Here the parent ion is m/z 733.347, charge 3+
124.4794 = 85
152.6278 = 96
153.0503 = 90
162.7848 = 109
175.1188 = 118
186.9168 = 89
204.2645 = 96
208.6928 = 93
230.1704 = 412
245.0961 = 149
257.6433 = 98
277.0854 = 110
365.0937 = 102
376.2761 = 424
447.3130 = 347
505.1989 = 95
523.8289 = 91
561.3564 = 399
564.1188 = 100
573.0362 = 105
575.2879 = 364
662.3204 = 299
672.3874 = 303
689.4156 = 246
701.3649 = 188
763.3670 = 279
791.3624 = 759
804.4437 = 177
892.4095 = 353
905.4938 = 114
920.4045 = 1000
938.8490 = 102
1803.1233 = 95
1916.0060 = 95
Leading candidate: [TMT6plex]-SEESEEPM[Oxidation]ETDQNAK[TMT6plex] - 99%
Chemical formula: C83[13C]8H146N20[15N]2O38S
Calculated mass: 2197.0098 Da
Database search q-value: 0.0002
Observed mass: 2197.019 Da
Order not shown by the fragments: S1-E3, P7-E9
Fragment annotation:
y1: 376.2761
y2: 447.3130
y3: 561.3564
y4: 689.4156
y5: 804.4437
y6: 905.4938
b3: 575.2879
b4: 662.3204
b5: 791.3624
b6: 920.4045
y4-NH3: 672.3874
a5: 763.3670
a6: 892.4095
internal PM[Oxidation]: 245.0961
internal M[Oxidation]E: 277.0854
tag ion: 230.1704

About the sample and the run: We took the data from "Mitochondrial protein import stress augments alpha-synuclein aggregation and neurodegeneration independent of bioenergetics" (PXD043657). Species sampled: Mus musculus. Sample conditions: material: spinal cord, Triton X-100 insoluble fraction; extract: 0.5% Triton X-100 insoluble fraction. The digestion used trypsin. Spectrometer: Orbitrap Fusion Lumos.